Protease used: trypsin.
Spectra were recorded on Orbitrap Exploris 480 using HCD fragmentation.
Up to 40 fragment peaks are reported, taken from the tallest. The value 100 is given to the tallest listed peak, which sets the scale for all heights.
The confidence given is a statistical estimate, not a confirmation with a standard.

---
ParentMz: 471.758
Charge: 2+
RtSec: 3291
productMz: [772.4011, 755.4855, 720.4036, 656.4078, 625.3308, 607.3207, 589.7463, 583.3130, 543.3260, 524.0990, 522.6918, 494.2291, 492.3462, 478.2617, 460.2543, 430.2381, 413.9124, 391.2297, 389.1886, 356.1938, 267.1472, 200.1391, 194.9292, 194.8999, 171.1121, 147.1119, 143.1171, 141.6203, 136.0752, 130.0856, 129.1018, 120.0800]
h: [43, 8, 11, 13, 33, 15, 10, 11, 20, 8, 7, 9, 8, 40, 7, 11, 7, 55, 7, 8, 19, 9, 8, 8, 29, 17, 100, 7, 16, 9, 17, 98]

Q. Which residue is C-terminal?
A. Lysine [K].

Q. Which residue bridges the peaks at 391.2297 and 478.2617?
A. The observed gap, 87.0320, agrees with the residue mass of serine (S), 87.0320.

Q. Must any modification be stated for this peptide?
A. No.

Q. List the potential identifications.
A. GLFFSPFK
Reliability: confident, 99%

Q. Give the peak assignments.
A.
  147.1119 y(1) +K
  391.2297 y(3) +PF
  478.2617 y(4) +S
  625.3308 y(5) +F
  772.4011 y(6) +F
  171.1121 b(2) +GL
  129.1018 y(1)-H2O
  130.0856 y(1)-NH3
  460.2543 y(4)-H2O
  607.3207 y(5)-H2O
  143.1171 a(2)
  120.0800 immonium F

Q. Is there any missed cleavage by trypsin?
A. The peptide contains none.